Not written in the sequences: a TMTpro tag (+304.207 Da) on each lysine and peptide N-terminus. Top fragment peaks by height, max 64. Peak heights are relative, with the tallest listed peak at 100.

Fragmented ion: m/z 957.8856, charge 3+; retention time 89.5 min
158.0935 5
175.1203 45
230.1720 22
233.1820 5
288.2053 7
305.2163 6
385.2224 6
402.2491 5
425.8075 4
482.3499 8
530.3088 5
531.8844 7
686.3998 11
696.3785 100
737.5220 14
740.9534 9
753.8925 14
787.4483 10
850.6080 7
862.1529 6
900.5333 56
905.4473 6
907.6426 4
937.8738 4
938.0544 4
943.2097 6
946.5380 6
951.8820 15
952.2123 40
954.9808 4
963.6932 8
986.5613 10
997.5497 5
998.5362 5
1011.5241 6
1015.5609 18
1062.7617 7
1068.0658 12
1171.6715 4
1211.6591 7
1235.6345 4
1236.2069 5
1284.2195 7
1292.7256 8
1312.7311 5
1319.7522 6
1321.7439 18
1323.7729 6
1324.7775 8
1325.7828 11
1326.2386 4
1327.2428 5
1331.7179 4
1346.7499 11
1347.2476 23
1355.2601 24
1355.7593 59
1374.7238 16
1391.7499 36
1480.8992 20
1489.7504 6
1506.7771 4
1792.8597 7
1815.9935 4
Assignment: KLLVSSEDYGRDLTGVQNLR
Match confidence: high
Error: +8.3 ppm
Intensity explained: 69%
Bonds covered: 15 of 19
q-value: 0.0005
From protein: Spectrin alpha chain, non-erythrocytic 1 (Sptan1, P16546)
Protein positions: 1784-1803
Stretches of unproven order: S5-E7, Y9-G10, G15-V16
Peaks accounted for:
m/z 175.12: y1
m/z 288.21: y2
m/z 402.25: y3
m/z 530.31: y4
m/z 686.40: y6
m/z 787.45: y7
m/z 900.53: y8
m/z 1015.56: y9
m/z 1171.67: y10
m/z 1391.75: y12
m/z 696.38: y12++
m/z 1506.78: y13
m/z 753.89: y13++
m/z 905.45: y16++
m/z 954.98: y17++
m/z 1011.52: y18++
m/z 1068.07: y19++
m/z 737.52: b1
m/z 850.61: b2
m/z 425.81: b2++
m/z 963.69: b3
m/z 482.35: b3++
m/z 1062.76: b4
m/z 531.88: b4++
m/z 1480.90: b8
m/z 740.95: b8++
m/z 986.56: b12++
m/z 1292.73: b18++
m/z 158.09: y1-NH3
m/z 385.22: y3-NH3
m/z 997.55: y9-H2O
m/z 998.54: y9-NH3
m/z 1211.66: y11-NH3
m/z 1374.72: y12-NH3
m/z 1489.75: y13-NH3
m/z 1792.86: y16-NH3
m/z 1284.22: b18-NH3++
m/z 951.88: prec-H2O+++
m/z 952.21: prec-NH3+++
m/z 305.22: tag ion

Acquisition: Species of origin: Mus musculus. Neocortex tissue fractions run on short gels, in-gel trypsin digestion, TMT 18-plex labelling, pooling, basic pH reverse phase fractionation, nano C18 LC-MS/MS (90 min gradient) in data-dependent HCD mode on an Orbitrap. Sample details: run type: fraction series; material: neocortex; fraction: basic pH fraction 20. Proteolysis: trypsin. Spectra were acquired by HCD fragmentation; the instrument was Orbitrap Exploris 480.